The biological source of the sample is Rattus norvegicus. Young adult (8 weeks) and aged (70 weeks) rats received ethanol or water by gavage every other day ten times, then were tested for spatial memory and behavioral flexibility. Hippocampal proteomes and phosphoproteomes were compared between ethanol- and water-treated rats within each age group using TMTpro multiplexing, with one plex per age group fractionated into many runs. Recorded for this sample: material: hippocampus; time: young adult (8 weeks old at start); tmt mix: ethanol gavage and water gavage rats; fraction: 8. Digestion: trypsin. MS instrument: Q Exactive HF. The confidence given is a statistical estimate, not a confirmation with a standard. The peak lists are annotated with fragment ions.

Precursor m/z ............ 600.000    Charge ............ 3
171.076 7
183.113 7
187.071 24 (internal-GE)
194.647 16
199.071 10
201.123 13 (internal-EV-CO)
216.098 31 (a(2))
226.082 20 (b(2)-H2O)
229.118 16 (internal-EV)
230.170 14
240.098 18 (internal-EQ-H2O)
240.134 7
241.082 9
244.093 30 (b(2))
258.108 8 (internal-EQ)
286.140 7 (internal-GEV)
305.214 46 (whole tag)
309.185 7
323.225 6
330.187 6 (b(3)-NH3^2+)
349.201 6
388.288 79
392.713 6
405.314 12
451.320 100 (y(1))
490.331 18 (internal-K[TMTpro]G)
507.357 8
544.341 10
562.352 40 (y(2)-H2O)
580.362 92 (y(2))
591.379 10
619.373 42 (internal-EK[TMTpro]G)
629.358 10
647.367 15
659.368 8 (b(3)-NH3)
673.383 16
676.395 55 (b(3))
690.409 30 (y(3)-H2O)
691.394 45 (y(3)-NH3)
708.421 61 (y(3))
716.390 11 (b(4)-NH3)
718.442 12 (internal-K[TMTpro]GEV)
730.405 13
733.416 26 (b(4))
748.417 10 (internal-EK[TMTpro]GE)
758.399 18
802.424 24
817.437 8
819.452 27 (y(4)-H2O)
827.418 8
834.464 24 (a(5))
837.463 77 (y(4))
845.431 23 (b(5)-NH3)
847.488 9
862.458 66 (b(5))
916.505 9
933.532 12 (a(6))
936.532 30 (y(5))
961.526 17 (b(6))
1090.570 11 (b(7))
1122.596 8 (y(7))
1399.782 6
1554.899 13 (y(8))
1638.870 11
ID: NEK[TMTpro]GEVEQEK[TMTpro] [high]
Molecular formula: C64[13C]14H130N16[15N]4O27 | Theoretical neutral mass: 1796.9765 Da | Intensity explained: 75% | Bonds covered: 8 of 9 | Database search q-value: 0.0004 | Neutral mass: 1796.978 Da | Residues the ladder does not order: N1-E2